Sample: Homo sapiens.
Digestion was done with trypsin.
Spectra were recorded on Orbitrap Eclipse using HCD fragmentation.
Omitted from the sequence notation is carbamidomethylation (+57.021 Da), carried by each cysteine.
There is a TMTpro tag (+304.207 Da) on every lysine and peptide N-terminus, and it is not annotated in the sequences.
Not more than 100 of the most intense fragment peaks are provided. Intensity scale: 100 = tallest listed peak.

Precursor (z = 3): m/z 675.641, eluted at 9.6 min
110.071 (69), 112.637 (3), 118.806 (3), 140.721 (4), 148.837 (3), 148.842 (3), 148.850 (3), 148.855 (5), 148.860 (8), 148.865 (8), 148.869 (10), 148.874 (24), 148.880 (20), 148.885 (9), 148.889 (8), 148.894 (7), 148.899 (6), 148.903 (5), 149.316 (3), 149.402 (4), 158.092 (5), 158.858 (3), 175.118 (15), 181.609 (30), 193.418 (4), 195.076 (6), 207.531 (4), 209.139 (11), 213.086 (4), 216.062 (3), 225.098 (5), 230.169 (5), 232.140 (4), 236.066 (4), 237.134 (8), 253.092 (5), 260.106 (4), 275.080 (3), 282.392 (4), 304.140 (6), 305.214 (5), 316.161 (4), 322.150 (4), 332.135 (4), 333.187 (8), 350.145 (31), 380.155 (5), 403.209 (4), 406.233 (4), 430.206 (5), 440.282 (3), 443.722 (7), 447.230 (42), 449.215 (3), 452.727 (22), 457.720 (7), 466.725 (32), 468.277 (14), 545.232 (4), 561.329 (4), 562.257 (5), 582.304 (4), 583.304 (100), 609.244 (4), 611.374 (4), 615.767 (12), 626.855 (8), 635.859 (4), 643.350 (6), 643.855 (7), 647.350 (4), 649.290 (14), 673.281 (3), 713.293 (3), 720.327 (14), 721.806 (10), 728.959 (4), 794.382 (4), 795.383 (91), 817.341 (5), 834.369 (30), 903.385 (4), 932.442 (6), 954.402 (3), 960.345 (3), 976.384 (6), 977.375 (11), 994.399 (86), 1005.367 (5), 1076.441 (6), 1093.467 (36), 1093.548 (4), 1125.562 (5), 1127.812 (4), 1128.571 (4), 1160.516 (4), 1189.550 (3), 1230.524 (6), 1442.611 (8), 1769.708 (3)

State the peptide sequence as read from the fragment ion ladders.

For the precursor at m/z 675.641 in charge state 3+, the neutral mass is 2023.901 Da.

The y ladder begins at 19.018 (water plus a proton) and is read from the C-terminus:
y1 175.118: +156.100 = R
y2 232.140: +57.022 = G
y3 333.187: +101.047 = T
y4 447.230: +114.043 = N
y5 562.257: +115.027 = D
y6 649.290: +87.033 = S
y7 720.327: +71.037 = A
y8 834.369: +114.042 = N
y9 994.399: +160.030 = C(+57.02)
y10 1093.467: +99.068 = V
y11 1230.524: +137.057 = H
y13 1442.611: +212.087 = a gap, perhaps D + P
From the end of the y ladder to the whole peptide (MH+): 582.30 = a gap, perhaps D + Y, or F + M, or M + M(+15.99), after taking off the terminal +304.21

For the b series, read from the N-terminus and start from a proton (1.007):
b1 468.277: +467.270 = Y with the terminal +304.21
b2 583.304: +115.027 = D
b4 795.383: +212.079 = a gap, perhaps D + P
b5 932.442: +137.059 = H

What the steps support is YD[212.079 Da]HVCNASDNTGR; they leave the rest open.

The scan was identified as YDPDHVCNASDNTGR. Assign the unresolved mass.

PD accounts for the 212.079 gap (calc. 212.080).
Peptide mass: 2023.898 Da (calculated).

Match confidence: almost certain, 99%
Explained peaks: imm. H 110.071, y1-NH3 158.092, y1 175.118, int(HV-CO) 209.139, int(DP) 213.086, int(DH-CO) 225.098, y2 232.140, int(HV) 237.134, int(DH) 253.092, int(VC) 260.106, int(CN) 275.080, whole tag 305.214, y3-NH3 316.161, y3 333.187, int(PDH) 350.145, y4-NH3 430.206, a1 440.282, y4 447.230, int(PDHV) 449.215, b5-H2O++ 457.720, b5++ 466.725, b1 468.277, y5-NH3 545.232, y5 562.257, b2 583.304, int(PDHVC) 609.244, y11++ 615.767, y6 649.290, y12++ 673.281, y13-NH3++ 713.293, y7 720.327, y13++ 721.806, b4 795.383, y8-NH3 817.341, y8 834.369, b5 932.442, y9-H2O 976.384, y9-NH3 977.375, y9 994.399, y10-NH3 1076.441, y10 1093.467, y11 1230.524, y13 1442.611